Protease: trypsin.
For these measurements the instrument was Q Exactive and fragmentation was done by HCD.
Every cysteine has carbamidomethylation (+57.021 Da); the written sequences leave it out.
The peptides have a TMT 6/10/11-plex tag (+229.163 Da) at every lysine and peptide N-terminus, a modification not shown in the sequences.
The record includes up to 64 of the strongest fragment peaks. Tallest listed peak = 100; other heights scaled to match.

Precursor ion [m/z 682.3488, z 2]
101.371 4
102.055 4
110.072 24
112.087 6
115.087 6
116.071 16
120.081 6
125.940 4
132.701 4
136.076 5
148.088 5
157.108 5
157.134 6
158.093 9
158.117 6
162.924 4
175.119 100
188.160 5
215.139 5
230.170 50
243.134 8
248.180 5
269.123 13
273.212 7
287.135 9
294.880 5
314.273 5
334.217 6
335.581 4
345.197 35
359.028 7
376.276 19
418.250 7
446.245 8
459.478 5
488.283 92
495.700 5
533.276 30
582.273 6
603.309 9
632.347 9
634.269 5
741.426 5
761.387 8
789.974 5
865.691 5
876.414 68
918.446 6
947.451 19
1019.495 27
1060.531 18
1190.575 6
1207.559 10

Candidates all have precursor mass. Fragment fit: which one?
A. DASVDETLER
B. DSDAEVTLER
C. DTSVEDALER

Final answer: C, DTSVEDALER. Number of matched b and y ions: 5 for A, 5 for B and 13 for C.

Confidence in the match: 0.99
Peak annotations: 102.06 (immonium E), 112.09 (immonium R-NH3), 157.11 (y1-H2O), 158.09 (y1-NH3), 175.12 (y1), 215.14 (internal-LE-CO), 230.17 (tag ion), 243.13 (internal-LE), 287.14 (y2-NH3), 345.20 (b1), 418.25 (a2), 446.25 (b2), 488.28 (y4), 533.28 (b3), 603.31 (y5), 632.35 (b4), 761.39 (b5), 876.41 (b6), 918.45 (y8), 947.45 (b7), 1019.50 (y9), 1060.53 (b8)